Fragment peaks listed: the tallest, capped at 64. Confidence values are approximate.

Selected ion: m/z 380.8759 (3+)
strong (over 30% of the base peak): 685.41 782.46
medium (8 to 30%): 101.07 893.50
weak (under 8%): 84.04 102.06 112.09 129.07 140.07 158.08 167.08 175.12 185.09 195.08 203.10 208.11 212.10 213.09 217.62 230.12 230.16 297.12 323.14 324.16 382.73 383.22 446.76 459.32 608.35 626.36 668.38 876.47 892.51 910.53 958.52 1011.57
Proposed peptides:
* ETQPPEKRR, 99%
Modifications: none
Chemical formula: C47H81N17O16
Calculated mass: 1139.6047 Da
Intensity explained: 84%
From protein: PHD finger protein 23 (PHF23, Q9BUL5)
Protein positions: 20-28
Precursor neutral mass: 1139.606 Da
Annotated peaks: 782.46 y6, 685.41 y5, 893.50 y7-NH3, 101.07 imm Q, 892.51 y7-H2O, 175.12 y1, 910.53 y7, 230.16 y3++, 383.22 y6-NH3++, 668.38 y5-NH3, 213.09 b2-H2O, 446.76 y7-H2O++, 382.73 y6-H2O++, 1011.57 y8, 212.10 int TQ-H2O, 608.35 int PPEKR, 230.12 int TQ, 102.06 a1, 203.10 a2, 459.32 y3, 324.16 int PPE, 112.09 imm R-NH3

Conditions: Sample species: Homo sapiens. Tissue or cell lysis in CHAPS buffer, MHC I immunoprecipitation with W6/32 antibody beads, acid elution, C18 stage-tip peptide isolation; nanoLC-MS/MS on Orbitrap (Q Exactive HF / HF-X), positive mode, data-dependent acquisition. Conditions of this sample: extract: MHC class I immunoprecipitated peptides. Take into account that no protease digestion was applied to these peptides.